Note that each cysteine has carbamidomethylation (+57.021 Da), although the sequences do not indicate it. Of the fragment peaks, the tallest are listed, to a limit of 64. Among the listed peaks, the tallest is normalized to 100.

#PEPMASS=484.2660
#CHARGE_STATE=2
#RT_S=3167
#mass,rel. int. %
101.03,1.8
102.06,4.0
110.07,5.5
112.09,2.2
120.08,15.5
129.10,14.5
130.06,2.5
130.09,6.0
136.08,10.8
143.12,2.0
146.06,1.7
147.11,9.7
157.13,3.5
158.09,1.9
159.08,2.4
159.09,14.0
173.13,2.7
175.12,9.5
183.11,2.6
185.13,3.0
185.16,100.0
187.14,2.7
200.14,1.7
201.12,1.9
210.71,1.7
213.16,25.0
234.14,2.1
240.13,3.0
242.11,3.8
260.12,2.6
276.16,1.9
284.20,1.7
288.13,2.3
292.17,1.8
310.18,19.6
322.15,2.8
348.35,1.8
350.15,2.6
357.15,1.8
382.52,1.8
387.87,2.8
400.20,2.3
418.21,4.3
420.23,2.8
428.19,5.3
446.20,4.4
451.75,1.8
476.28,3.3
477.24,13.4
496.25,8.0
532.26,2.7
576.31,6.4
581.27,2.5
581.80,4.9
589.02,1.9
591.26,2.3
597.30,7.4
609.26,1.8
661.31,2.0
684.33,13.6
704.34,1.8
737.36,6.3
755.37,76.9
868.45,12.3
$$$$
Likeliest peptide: VIASTWYK
How sure: 0.99
Close rivals: n/a
Modified residues: none | Molecular formula: C47H70N10O12 | Calculated mass: 966.5175 Da | Error: -0.0 ppm | Cleavages seen: 7 of 7 | Protein: Tetratricopeptide SHNi-TPR domain-containing protein (AXG93_1520s1310, A0A176VHB6) | Organism: Marchantia polymorpha | Neutral mass: 966.517 Da | Order taken from the database: none
Fragment assignments: y1-H2O 129.10, y1-NH3 130.09, imm. Y 136.08, y1 147.11, internal-IA-CO 157.13, internal-AS 159.08, imm. W 159.09, internal-IA 185.13, a2 185.16, b2 213.16, internal-AST-H2O 242.11, internal-AST 260.12, b3 284.20, internal-TW 288.13, y2-H2O 292.17, y2 310.18, internal-WY-CO 322.15, internal-WY 350.15, internal-ASTW 446.20, y3 496.25, y4 597.30, y5 684.33, y6-H2O 737.36, y6 755.37, y7 868.45

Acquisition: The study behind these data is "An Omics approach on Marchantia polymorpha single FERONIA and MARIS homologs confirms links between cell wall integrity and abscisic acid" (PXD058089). Taxonomy: Marchantia polymorpha. Peptides were produced with trypsin as the protease. Note that the data were acquired on Q Exactive Plus with HCD fragmentation.